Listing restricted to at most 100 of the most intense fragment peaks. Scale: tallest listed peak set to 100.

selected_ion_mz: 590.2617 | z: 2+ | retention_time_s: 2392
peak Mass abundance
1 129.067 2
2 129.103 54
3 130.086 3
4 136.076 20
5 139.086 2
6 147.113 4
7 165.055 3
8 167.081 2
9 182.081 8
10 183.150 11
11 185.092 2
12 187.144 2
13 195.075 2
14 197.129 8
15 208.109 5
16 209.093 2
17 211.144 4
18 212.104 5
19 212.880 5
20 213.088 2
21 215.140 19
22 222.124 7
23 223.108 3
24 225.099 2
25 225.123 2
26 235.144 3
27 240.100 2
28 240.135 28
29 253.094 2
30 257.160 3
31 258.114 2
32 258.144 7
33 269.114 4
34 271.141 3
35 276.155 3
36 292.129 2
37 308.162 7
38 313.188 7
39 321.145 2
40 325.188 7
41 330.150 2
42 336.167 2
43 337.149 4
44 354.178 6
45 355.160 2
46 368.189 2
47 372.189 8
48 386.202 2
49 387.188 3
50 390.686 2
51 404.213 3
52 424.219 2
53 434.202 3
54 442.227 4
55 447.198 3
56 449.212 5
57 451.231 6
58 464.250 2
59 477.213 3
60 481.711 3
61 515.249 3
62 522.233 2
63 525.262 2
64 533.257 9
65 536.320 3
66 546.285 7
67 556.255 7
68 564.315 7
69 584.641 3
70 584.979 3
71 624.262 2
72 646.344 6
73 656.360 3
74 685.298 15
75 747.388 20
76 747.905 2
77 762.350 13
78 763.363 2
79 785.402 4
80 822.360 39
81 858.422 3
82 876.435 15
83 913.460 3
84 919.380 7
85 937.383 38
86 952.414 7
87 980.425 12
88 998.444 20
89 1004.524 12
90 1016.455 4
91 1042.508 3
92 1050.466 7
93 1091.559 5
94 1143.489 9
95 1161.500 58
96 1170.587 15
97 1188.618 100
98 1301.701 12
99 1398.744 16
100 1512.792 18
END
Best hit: ELDHERMSY
Estimated confidence: near certain, 99%
Next best: none close
Theoretical neutral mass: 1178.5026 Da
Precursor mass error: +5.3 ppm
Intensity explained: 26%
Precursor neutral mass: 1178.509 Da
Stretches of unproven order: none
Peak assignments: 136.076 Imm-Y, 182.081 y1, 215.140 a2, 225.123 b2-H2O, 269.114 y2, 390.686 b6++, 447.198 b7-H2O++, 477.213 b4-H2O, 556.255 y4, 624.262 b5, 685.298 y5, 762.350 b6-H2O, 822.360 y6, 919.380 y7-H2O, 937.383 y7, 980.425 b8-H2O, 998.444 b8, 1050.466 y8

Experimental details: Taxonomy: Homo sapiens. Recorded for this sample: extract: MHC class I immunoprecipitated peptides. These are peptides measured without any protease digest. The mass spectrometer used for acquisition was orbitrap.